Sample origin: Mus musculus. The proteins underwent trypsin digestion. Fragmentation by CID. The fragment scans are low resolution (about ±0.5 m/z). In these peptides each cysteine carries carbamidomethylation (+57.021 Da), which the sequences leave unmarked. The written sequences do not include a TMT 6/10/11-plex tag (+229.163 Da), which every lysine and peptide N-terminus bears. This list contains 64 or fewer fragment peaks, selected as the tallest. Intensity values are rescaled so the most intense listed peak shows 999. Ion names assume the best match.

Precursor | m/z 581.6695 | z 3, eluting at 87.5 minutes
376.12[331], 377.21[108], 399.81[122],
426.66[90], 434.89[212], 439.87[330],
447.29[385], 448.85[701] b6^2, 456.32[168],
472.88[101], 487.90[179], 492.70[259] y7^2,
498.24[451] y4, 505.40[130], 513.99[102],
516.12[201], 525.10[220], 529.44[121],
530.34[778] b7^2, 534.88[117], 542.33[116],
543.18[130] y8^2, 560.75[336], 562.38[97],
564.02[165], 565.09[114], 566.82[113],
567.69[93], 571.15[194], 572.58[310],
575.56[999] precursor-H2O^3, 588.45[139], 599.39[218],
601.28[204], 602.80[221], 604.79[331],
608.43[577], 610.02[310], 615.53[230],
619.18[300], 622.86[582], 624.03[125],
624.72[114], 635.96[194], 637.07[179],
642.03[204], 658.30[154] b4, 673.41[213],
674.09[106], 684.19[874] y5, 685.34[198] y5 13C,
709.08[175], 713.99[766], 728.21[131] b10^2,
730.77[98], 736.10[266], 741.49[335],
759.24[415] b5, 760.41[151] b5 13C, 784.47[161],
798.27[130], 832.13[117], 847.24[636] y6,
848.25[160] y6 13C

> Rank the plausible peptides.
FPALTHYWPLIR (99%)

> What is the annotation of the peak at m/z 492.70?
The annotation at m/z 492.70 is y7^2, which stands for the last 7 residues (HYWPLIR), charge 2+.

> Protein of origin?
Mineralization regulator ANKH (Ankh, Q9JHZ2), residues 4 to 15 (shared; other genes: 1).

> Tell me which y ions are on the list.
y4, y5, y6, y7 and y8.